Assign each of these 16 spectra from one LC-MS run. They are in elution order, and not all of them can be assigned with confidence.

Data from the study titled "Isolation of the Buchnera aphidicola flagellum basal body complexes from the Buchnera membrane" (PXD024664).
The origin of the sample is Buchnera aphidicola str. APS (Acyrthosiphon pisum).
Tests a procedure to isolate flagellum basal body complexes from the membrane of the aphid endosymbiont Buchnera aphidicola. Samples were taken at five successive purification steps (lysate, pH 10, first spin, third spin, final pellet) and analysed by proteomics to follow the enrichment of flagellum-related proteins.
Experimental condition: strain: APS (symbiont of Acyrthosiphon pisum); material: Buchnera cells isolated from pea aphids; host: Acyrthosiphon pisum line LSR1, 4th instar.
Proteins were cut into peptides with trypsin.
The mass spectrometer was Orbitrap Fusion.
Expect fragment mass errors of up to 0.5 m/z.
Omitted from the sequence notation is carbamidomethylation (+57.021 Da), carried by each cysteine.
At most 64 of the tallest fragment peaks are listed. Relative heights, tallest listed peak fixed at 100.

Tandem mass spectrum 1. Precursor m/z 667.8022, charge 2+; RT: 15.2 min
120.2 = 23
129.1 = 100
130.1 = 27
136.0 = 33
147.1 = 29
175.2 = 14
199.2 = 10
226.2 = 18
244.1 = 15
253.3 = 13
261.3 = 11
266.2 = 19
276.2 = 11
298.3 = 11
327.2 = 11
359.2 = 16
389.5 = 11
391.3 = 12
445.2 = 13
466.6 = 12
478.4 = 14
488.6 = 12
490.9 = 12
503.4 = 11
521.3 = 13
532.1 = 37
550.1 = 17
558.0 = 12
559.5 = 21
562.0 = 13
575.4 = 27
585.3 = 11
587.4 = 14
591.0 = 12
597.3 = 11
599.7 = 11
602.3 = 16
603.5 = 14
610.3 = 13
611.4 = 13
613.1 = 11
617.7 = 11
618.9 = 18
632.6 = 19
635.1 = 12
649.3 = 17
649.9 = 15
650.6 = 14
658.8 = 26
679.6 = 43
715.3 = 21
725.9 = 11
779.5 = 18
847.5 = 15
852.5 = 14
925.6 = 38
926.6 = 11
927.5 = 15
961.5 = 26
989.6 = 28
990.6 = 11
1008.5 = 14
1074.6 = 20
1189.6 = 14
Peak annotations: none made
Potential peptides: unknown

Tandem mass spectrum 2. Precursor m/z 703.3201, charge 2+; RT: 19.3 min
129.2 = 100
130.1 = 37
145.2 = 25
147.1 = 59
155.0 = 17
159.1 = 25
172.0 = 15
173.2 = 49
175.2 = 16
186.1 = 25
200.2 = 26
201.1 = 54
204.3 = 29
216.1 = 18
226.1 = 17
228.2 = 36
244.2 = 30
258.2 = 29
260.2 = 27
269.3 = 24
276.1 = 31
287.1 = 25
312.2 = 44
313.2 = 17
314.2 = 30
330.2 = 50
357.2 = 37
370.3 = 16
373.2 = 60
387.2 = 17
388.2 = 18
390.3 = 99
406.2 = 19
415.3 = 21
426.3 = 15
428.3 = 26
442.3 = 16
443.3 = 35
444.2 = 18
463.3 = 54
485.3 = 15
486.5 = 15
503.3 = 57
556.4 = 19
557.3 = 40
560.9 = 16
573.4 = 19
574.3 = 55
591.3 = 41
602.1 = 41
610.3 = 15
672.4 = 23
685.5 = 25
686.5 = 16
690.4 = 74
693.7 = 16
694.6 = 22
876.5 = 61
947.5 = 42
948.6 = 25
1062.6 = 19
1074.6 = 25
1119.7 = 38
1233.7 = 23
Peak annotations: none made
Potential peptides: unidentified

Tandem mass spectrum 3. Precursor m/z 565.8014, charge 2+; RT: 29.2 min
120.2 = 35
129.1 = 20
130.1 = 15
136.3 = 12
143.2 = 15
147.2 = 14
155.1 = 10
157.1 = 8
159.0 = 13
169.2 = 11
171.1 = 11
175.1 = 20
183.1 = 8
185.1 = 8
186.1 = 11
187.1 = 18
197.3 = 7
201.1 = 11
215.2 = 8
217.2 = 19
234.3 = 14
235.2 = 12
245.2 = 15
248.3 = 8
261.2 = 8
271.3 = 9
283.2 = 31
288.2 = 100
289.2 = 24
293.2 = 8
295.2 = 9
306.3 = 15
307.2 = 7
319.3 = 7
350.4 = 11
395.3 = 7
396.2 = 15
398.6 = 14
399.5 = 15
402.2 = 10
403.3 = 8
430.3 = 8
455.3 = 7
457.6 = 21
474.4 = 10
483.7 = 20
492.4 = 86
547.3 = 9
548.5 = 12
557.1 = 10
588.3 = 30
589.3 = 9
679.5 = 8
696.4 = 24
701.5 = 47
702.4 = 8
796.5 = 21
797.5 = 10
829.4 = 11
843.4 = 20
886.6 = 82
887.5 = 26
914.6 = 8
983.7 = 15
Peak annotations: none made
Potential peptides: none found

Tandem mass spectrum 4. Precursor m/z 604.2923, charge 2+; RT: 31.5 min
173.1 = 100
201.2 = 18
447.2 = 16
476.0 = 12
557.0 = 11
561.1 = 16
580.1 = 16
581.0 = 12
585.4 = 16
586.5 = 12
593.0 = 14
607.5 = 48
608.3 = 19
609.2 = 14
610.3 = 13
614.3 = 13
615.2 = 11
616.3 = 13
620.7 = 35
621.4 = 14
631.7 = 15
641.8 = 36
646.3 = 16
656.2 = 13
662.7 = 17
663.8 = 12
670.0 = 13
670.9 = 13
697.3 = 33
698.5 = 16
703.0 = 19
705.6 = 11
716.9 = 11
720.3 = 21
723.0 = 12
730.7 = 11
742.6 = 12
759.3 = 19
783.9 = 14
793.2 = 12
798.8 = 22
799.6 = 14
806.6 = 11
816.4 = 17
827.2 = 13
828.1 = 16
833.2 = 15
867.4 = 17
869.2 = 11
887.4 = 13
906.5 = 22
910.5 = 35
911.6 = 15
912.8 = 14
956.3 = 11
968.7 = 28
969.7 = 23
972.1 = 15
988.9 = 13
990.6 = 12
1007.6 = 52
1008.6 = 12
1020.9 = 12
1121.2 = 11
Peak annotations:
y3: 447.2
y5: 720.3
y7: 906.5
y8: 1007.6
b2: 201.2
a2: 173.1
y8 isotope: 1008.6
Potential peptides:
1. SITDACLNWK [low, 50%]
2. none of these [low, 50%]

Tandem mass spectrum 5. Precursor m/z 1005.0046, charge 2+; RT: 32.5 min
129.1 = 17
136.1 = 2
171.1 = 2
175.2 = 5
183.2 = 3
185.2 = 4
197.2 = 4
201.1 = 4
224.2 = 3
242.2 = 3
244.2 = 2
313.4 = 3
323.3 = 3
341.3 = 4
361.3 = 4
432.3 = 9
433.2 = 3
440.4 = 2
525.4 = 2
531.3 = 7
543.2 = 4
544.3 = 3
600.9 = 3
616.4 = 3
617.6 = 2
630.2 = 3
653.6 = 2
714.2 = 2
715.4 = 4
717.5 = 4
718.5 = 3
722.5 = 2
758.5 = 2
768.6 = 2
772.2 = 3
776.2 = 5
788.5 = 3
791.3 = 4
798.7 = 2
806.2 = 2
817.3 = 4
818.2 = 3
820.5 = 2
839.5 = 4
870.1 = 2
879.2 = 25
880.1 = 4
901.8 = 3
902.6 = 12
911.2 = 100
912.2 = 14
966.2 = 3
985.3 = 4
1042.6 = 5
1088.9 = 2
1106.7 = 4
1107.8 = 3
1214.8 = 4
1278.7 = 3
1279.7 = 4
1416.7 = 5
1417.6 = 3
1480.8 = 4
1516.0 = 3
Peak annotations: none made
Potential peptides: no peptide assigned

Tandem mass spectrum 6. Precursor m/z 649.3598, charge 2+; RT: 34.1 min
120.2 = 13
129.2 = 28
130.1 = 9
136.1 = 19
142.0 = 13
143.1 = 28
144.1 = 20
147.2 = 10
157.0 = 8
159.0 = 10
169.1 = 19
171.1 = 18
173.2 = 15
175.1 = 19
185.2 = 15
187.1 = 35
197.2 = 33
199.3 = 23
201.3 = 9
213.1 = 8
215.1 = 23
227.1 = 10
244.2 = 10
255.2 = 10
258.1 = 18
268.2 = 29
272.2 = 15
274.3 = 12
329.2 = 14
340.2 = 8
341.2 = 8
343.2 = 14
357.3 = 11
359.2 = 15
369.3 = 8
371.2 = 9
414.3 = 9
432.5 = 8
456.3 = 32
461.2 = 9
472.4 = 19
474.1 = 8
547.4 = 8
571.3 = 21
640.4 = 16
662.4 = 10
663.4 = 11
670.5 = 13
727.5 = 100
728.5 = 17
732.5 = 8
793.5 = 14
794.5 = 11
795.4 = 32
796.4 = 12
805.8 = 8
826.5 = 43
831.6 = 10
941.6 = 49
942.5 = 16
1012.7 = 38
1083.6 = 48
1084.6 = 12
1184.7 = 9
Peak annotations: none made
Potential peptides: no reliable match

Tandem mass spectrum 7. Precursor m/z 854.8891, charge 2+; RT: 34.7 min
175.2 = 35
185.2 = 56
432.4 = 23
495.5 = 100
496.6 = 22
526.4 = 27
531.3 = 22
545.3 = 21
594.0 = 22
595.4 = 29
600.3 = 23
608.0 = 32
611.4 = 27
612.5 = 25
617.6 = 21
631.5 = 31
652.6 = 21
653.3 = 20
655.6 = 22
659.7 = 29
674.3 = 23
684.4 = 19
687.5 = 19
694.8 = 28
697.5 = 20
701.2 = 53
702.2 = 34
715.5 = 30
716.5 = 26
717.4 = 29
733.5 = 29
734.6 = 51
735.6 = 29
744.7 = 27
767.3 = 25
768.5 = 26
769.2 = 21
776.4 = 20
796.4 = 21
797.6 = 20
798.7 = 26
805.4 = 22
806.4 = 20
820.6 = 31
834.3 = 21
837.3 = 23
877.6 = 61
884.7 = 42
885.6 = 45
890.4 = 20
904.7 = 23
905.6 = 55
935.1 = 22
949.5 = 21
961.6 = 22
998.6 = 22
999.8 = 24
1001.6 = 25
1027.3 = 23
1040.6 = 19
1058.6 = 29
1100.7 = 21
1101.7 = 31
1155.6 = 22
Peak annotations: none made
Potential peptides: no confident match

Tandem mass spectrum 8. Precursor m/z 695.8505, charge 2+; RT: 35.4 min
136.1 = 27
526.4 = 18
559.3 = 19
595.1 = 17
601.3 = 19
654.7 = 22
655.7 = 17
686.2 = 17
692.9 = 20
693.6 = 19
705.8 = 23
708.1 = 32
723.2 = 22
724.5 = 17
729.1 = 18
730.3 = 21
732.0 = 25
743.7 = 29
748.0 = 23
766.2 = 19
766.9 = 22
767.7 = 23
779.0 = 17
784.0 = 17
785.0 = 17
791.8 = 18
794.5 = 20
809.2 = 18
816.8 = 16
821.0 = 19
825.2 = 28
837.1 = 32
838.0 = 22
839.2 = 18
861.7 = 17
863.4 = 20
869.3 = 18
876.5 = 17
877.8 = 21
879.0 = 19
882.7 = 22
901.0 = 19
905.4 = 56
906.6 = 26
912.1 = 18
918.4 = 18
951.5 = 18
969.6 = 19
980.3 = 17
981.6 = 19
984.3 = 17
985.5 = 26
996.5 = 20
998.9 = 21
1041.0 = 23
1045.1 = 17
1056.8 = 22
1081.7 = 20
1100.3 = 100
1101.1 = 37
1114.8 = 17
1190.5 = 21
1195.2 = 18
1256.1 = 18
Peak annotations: none made
Potential peptides: no reliable match

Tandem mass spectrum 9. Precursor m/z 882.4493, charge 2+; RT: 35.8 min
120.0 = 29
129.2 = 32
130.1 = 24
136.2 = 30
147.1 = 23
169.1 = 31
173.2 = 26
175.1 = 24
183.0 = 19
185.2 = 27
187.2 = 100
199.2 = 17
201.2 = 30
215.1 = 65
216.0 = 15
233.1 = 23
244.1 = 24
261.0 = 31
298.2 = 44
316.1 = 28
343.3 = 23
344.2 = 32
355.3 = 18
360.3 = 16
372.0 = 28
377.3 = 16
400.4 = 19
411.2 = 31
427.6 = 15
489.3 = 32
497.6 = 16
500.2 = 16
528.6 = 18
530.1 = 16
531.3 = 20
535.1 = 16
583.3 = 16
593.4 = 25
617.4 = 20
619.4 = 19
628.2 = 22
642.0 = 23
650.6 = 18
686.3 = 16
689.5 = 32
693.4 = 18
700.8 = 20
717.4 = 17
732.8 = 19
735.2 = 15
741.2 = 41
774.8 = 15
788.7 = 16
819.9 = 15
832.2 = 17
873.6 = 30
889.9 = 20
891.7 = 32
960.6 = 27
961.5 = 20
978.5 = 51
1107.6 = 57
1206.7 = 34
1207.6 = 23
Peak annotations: none made
Potential peptides: not identified

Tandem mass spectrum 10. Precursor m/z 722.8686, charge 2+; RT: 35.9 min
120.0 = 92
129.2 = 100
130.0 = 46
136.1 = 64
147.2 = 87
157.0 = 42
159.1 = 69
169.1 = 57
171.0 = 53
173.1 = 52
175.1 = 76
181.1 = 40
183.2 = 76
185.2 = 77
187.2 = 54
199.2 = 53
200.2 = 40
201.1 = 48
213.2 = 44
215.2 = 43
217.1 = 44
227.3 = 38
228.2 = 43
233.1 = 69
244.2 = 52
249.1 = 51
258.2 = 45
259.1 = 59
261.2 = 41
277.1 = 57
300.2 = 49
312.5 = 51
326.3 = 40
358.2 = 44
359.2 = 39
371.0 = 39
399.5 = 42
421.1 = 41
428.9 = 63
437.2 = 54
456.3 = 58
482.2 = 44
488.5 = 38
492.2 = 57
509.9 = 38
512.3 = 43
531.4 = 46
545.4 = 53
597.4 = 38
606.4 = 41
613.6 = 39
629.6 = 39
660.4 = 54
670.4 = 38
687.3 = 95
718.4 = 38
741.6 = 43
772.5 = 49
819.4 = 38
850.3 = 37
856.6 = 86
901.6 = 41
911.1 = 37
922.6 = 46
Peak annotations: none made
Potential peptides: no peptide assigned

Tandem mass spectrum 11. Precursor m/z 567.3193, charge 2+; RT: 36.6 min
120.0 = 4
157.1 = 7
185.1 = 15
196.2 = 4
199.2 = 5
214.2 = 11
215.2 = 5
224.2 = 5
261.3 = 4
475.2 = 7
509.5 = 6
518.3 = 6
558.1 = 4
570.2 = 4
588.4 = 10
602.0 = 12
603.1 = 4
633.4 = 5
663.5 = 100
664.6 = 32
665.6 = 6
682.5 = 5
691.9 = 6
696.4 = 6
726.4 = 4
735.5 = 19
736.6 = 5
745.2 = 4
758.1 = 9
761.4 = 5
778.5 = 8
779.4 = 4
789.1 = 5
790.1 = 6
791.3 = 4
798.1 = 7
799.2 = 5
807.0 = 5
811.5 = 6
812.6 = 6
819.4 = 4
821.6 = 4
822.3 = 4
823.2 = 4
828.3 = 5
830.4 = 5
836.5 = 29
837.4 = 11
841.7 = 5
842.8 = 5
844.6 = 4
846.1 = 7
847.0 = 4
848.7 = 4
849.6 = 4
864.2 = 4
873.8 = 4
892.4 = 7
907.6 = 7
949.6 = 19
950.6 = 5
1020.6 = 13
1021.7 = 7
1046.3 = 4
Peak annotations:
y4: 518.3
y7: 907.6
y8: 1020.6
y6-H2O: 761.4
a2: 199.2
a5: 588.4
y8 isotope: 1021.7
Potential peptides:
1. LLKNFDDIR [moderate, 80%]
2. none of these [very low, 20%]

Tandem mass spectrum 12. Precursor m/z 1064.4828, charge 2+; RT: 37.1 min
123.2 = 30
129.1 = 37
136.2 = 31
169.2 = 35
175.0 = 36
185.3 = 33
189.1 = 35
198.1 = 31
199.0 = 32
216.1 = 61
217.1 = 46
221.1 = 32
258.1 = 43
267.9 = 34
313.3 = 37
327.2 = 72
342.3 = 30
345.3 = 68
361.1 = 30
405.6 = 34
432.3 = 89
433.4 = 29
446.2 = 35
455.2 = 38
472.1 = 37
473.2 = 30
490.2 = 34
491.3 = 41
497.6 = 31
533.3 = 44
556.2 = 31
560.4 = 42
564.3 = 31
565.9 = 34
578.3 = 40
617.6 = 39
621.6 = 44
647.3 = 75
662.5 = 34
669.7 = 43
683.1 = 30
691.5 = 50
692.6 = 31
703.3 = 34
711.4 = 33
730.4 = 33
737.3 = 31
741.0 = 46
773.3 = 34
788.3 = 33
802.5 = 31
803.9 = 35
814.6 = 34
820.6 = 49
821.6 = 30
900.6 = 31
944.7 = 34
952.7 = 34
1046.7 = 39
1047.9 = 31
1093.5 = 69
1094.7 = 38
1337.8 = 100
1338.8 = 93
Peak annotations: none made
Potential peptides: unassigned

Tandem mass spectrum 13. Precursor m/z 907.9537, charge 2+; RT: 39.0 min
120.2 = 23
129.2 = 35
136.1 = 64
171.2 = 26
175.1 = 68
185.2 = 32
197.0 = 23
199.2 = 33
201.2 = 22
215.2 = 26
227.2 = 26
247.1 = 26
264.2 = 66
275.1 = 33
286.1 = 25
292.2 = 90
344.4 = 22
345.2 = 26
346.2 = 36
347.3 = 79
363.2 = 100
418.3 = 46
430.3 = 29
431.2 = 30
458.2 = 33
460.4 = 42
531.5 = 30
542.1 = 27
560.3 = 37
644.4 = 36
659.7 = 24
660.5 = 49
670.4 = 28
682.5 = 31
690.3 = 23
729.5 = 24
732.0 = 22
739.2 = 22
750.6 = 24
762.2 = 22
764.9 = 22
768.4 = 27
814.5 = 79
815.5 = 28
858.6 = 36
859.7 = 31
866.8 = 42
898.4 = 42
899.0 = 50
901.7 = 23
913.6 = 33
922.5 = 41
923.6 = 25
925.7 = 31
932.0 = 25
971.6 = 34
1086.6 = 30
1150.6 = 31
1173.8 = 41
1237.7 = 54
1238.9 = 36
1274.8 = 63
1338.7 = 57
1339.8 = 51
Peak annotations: none made
Potential peptides: not identified

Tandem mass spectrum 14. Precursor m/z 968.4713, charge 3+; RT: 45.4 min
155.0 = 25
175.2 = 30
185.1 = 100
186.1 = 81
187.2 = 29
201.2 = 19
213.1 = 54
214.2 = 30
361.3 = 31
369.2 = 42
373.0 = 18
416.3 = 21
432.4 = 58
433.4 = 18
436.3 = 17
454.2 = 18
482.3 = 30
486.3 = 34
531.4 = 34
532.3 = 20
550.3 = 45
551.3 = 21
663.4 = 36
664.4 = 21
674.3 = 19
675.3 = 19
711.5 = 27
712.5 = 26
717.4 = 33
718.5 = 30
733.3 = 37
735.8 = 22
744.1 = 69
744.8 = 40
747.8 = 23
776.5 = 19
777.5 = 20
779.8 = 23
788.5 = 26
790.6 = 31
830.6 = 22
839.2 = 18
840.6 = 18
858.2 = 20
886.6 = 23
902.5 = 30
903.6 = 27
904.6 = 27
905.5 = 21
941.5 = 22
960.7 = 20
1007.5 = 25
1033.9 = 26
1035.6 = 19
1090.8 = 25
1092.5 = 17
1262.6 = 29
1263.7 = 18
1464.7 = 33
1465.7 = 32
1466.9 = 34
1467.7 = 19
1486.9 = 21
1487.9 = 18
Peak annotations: none made
Potential peptides: unassigned

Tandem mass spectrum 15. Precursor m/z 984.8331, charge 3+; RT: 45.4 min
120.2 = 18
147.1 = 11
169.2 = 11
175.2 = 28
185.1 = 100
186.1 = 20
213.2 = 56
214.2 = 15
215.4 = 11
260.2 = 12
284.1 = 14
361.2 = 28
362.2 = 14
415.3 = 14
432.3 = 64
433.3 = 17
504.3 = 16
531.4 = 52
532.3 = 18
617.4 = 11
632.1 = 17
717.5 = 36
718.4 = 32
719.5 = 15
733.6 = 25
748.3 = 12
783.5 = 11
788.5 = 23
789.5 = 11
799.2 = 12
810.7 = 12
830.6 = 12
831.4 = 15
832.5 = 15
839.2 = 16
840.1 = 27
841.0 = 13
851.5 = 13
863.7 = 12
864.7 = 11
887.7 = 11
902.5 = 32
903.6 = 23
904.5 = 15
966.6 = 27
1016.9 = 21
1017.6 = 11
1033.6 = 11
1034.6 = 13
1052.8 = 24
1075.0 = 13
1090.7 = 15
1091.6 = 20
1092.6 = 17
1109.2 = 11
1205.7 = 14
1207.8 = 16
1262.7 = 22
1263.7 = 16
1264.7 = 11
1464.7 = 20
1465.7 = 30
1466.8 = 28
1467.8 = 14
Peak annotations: none made
Potential peptides: no reliable match

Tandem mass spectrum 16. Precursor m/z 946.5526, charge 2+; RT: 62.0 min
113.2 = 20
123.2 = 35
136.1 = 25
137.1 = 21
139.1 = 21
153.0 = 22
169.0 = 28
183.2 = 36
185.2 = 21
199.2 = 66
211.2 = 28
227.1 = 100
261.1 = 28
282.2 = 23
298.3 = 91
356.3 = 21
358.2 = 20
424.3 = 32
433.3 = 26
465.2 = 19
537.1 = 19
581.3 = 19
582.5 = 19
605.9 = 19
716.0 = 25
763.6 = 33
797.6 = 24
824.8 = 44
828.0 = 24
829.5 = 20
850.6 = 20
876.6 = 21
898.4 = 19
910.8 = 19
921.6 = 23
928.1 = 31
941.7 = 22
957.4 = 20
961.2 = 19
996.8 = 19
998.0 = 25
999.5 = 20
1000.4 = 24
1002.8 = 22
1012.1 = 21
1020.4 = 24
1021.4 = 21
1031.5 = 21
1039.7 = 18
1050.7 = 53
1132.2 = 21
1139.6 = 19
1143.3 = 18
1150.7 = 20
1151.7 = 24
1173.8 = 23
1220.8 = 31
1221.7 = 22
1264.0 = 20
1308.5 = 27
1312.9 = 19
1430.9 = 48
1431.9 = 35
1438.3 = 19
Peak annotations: none made
Potential peptides: none found